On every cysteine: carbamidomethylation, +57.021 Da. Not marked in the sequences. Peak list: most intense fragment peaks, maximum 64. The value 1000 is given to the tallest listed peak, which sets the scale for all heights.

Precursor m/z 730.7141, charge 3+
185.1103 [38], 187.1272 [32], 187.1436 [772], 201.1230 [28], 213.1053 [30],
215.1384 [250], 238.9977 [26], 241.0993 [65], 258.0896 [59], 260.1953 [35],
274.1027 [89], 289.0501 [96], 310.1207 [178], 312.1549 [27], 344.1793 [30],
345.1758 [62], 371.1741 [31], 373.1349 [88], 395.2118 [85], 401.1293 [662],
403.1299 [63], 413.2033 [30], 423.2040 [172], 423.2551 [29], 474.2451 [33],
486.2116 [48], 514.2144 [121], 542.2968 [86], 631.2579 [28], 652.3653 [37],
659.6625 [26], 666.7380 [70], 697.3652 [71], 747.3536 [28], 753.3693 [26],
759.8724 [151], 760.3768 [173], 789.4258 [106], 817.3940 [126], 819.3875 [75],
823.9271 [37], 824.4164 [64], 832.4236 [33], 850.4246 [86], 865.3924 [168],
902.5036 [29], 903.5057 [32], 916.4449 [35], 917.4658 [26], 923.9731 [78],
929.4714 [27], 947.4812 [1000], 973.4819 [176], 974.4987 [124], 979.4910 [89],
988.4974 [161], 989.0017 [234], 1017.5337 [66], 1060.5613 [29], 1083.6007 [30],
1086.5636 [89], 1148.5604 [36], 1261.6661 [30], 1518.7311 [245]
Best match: TLESLKPCLMDLHQTYLK 99%
Modifications: only the fixed ones
Error: -0.9 ppm
Organism: Homo sapiens
Order not shown by the fragments: T1-L2, S4-L5, P7-C8, Q14-T15, L17-K18
Fragment ions:
  260.1953 y2
  423.2551 y3
  652.3653 y5
  789.4258 y6
  395.2118 y6²⁺
  902.5036 y7
  1017.5337 y8
  1148.5604 y9
  1261.6661 y10
  1518.7311 y12
  759.8724 y12²⁺
  823.9271 y13²⁺
  923.9731 y15²⁺
  988.4974 y16²⁺
  215.1384 b2
  344.1793 b3
  929.4714 b8
  979.4910 y16-H2O²⁺
  413.2033 b4-H2O
  187.1436 a2
  371.1741 internal PCL
  760.3768 y12²⁺+i
  903.5057 y7+i
  989.0017 y16²⁺+i

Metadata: Material from Homo sapiens was analysed. The sample: strain: K562; treatment: none (nuclear proteome); extract: nuclear extract, FASP digest; method: label-free, SAX fractionation; fraction: SAX pH 6. Fragmentation was done with HCD.